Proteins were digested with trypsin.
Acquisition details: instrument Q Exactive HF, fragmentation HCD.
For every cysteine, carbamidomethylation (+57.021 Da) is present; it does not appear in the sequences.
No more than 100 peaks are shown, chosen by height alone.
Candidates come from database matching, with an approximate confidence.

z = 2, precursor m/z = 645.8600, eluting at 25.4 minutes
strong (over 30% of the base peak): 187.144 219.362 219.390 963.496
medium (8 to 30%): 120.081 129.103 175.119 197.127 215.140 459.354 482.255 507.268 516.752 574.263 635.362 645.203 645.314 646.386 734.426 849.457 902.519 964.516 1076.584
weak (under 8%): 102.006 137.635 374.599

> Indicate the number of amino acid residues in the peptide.
It contains 11 residues.

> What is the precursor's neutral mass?
1289.705 Da, which is the difference m/z − 1.00728 multiplied by 2.

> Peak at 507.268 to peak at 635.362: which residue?
gap=128.094; residue=lysine (K); residue mass=128.095

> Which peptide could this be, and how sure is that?
LTINDVKNFAR
Assignment confidence: confident

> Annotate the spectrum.
imm(F) (120.081), y1 (175.119), a2 (187.144), b2-H2O (197.127), b2 (215.140), y8++ (482.255), y4 (507.268), y5 (635.362), y6 (734.426), y7 (849.457), y8 (963.496), y9 (1076.584)

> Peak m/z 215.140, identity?
The ion observed at m/z 215.140 is b2. It represents the first 2 residues (LT), charge 1+.

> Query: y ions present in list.
y1, y4, y5, y6, y7, y8 and y9.